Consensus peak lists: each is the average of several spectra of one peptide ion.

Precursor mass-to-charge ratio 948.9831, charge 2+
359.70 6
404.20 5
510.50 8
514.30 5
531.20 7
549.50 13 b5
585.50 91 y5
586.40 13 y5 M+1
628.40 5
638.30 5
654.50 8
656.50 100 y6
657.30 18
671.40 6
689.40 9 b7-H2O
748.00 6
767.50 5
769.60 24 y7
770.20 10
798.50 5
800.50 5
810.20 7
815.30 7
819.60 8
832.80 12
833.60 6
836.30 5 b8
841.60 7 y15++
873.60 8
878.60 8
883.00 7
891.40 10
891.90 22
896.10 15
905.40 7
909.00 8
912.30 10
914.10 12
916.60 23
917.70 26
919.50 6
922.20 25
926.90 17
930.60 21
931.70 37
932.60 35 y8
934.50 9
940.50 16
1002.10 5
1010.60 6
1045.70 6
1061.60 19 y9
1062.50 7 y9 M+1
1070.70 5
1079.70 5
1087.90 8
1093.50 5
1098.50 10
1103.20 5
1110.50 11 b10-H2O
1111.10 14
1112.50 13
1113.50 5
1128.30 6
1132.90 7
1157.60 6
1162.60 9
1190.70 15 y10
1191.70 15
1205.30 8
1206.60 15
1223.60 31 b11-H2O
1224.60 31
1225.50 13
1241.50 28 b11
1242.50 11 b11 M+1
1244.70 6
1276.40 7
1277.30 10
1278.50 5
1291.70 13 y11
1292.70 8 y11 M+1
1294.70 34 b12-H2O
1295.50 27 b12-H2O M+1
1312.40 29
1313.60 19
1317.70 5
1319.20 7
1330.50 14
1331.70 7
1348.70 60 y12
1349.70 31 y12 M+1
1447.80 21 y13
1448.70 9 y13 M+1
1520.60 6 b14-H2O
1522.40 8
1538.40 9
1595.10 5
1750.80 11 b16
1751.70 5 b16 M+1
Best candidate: TNSFVGTEEYIAPEVIK
Posterior probability: 0.99
Mods: none
Elemental formula: C86H133N19O29
Monoisotopic mass: 1895.9517 Da
Stretches of unproven order: T1-N2, S3-F4, P13-I16

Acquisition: Taxon: Schizosaccharomyces pombe. Fragmentation = CID. Expect fragment mass errors of up to 0.5 m/z.